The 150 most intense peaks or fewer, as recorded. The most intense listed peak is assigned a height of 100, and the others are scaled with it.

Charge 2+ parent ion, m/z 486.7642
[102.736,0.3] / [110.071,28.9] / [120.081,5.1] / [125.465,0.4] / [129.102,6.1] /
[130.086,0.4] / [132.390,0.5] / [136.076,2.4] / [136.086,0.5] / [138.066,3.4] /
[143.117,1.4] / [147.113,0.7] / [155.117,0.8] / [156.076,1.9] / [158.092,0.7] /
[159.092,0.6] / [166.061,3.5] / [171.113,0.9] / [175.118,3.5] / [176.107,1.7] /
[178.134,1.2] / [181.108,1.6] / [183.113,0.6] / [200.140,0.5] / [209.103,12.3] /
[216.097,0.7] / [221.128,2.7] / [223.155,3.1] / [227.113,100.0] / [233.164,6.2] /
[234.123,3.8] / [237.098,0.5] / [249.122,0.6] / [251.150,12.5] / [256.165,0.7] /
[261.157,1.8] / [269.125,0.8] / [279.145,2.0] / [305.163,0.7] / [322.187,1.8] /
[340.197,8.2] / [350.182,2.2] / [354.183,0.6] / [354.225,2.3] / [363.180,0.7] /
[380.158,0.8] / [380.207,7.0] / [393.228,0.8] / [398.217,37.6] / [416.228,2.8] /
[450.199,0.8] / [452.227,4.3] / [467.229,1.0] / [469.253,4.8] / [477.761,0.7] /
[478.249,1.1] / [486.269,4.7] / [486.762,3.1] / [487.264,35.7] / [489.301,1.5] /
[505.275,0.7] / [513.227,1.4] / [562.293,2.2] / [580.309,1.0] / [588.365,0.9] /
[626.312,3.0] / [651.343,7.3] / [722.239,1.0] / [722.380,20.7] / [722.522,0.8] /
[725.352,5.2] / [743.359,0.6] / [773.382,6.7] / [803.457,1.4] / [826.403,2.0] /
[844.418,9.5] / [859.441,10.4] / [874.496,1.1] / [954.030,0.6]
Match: LHAALYER
Match probability: 0.90
Chemical formula: C44H69N13O12
Precursor error: -5.2 ppm
Share of listed intensity explained: 25%
Labelled peaks:
175.118 y1
467.229 y3
580.309 y4
651.343 y5
722.380 y6
859.441 y7
251.150 b2
322.187 b3
393.228 b4
158.092 y1-NH3
450.199 y3-NH3
562.293 y4-H2O
223.155 a2
477.761 p-H2O++
478.249 p-NH3++
486.762 p++
256.165 internal AAL
110.071 immonium H
136.076 immonium Y

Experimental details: Cleaved with trypsin. Acquired on Orbitrap Fusion Lumos.